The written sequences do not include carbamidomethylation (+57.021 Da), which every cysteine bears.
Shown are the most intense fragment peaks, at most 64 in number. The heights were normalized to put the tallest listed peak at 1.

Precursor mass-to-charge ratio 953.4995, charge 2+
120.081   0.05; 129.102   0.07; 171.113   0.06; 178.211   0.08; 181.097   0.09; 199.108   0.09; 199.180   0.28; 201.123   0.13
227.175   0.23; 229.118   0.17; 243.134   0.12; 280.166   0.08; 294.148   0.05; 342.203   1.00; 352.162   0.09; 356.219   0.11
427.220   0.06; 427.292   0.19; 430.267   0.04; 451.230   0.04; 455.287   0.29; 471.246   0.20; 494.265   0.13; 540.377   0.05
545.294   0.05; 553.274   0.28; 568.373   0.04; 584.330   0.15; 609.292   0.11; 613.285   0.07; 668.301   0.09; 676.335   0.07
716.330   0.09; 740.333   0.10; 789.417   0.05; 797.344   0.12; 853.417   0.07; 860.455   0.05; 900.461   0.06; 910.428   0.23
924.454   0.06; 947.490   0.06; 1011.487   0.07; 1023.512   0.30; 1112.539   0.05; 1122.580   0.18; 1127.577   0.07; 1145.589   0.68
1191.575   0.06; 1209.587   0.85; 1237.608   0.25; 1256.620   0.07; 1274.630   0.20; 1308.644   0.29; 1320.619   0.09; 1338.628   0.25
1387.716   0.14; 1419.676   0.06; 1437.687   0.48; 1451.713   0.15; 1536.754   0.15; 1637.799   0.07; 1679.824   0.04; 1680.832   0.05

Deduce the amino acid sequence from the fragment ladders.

The precursor's neutral mass is 1904.984 Da, given m/z 953.4995 and charge 2+.

Stepping through the y ions from the C-terminus, beginning from water plus a proton (19.018):
y2 294.148: +275.130 = a gap that fits F + Q, or K + M(+15.99) (order open)
y4 494.265: +200.117 = a gap that fits L/I + S, or T + V (order open)
y5 609.292: +115.027 = D
y6 740.333: +131.041 = M
y7 853.417: +113.084 = L/I
y8 924.454: +71.037 = A
y9 1011.487: +87.033 = S
y10 1112.539: +101.052 = T
y11 1209.587: +97.048 = P
y12 1338.628: +129.041 = E
y13 1451.713: +113.085 = L/I
y15 1679.824: +228.111 = a gap that fits D + L/I, or E + V, or M + P (order open)
Subtracting the last y ion from MH+: 226.17 = maybe L/I + L/I

b series | from N-terminus | start H+ (1.007):
b2 227.175: +226.168 = maybe L/I + L/I
b3 342.203: +115.028 = D
b4 455.287: +113.084 = L/I
b5 568.373: +113.086 = L/I

Sequence with mass gaps: [226.168 Da]DLLEPTSALMD[200.117 Da][275.130 Da]. Any L could be I.

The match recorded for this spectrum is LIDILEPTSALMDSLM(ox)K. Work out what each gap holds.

- LI: calculated 226.168, observed 226.168
- SL: calculated 200.116, observed 200.117
- M(ox)K: calculated 275.130, observed 275.130
Calculated mass 1904.984 Da; observed 1904.984 Da.

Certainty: 0.99
Ion assignments: 129.102 is y1-H2O, 199.180 is a2, 227.175 is b2, 294.148 is y2, 342.203 is b3, 356.219 is ILE internal, 427.292 is a4, 430.267 is y4-CH4SO, 455.287 is b4, 471.246 is DILE internal, 494.265 is y4, 540.377 is a5, 545.294 is y5-CH4SO, 568.373 is b5, 609.292 is y5, 676.335 is y6-CH4SO, 740.333 is y6, 789.417 is y7-CH4SO, 853.417 is y7, 860.455 is y8-CH4SO, 924.454 is y8, 947.490 is y9-CH4SO, 1011.487 is y9, 1112.539 is y10, 1145.589 is y11-CH4SO, 1191.575 is y11-H2O, 1209.587 is y11, 1274.630 is y12-CH4SO, 1320.619 is y12-H2O, 1338.628 is y12, 1387.716 is y13-CH4SO, 1451.713 is y13, 1679.824 is y15, 1680.832 is y15 isotope